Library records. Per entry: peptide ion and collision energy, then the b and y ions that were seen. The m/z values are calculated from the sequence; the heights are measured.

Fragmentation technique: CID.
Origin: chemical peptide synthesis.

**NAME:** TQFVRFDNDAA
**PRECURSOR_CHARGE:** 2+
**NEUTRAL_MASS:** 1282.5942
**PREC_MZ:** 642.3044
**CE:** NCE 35
m/z,Rel. Int.,label
230.1135,17,b(2)
276.1190,1,y(3)
377.1819,10,b(3)
390.1619,2,y(4)
447.7271,3,b(7)++
476.2504,6,b(4)
505.1889,4,y(5)
562.2620,52,b(9)++
597.7805,100,b(10)++
632.3515,11,b(5)
652.2573,4,y(6)
779.4199,8,b(6)
808.3584,19,y(7)
894.4468,21,b(7)
907.4268,14,y(8)
1008.4897,8,b(8)
1054.4952,49,y(9)
1123.5167,8,b(9)

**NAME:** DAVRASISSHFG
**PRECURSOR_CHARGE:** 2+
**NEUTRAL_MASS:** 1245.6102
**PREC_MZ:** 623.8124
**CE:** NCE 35
m/z,Rel. Int.,label
223.1077,3,y(2)
286.1397,1,b(3)
360.1666,8,y(3)
403.1956,1,y(8)++
442.2408,3,b(4)
447.1987,4,y(4)
481.2462,3,y(9)++
513.2780,100,b(5)
530.7803,3,y(10)++
534.2307,10,y(5)
566.2989,25,y(11)++
586.2964,50,b(11)++
600.3100,7,b(6)
647.3148,2,y(6)
713.3940,15,b(7)
734.3468,2,y(7)
800.4261,15,b(8)
805.3839,4,y(8)
887.4581,48,b(9)
961.4850,1,y(9)
1024.5171,16,b(10)

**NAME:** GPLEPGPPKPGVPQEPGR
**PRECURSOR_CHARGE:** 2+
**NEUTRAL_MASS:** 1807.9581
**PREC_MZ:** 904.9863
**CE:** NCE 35
m/z,Rel. Int.,label
329.1932,8,y(3)
397.2082,1,b(4)
458.2358,2,y(4)
629.8488,19,y(12)++
658.3595,3,y(13)++
683.3471,22,y(6)
706.8859,100,y(14)++
771.4072,5,y(15)++
827.9492,4,y(16)++
839.4370,1,y(8)
873.4828,6,b(9)
936.4897,30,y(9)
1126.6255,10,b(12)
1161.6375,4,y(11)
1258.6902,6,y(12)
1315.7117,2,y(13)
1412.7645,11,y(14)
1480.7794,7,b(15)

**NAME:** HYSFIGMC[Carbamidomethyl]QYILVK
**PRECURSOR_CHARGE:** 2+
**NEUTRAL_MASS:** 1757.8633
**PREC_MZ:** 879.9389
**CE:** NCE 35
m/z,Rel. Int.,label
301.1295,44,b(2)
359.2653,12,y(3)
388.1616,6,b(3)
418.6916,3,b(7)++
462.2546,2,y(7)++
472.3493,8,y(4)
527.7748,1,y(8)++
535.2300,9,b(4)
562.7363,2,b(9)++
612.8276,5,y(10)++
635.4127,16,y(5)
644.2679,28,b(10)++
648.3140,45,b(5)
686.3618,7,y(11)++
700.8099,12,b(11)++
705.3355,11,b(6)
729.8778,2,y(12)++
757.3520,15,b(12)++
763.4713,10,y(6)
806.8862,11,b(13)++
811.4095,13,y(13)++
836.3760,27,b(7)
923.5019,17,y(7)
996.4066,6,b(8)
1054.5424,15,y(8)
1111.5638,100,y(9)
1124.4652,10,b(9)
1224.6479,30,y(10)
1287.5286,14,b(10)
1371.7163,23,y(11)
1400.6125,20,b(11)
1458.7484,90,y(12)
1513.6967,11,b(12)
1612.7650,14,b(13)
1621.8116,10,y(13)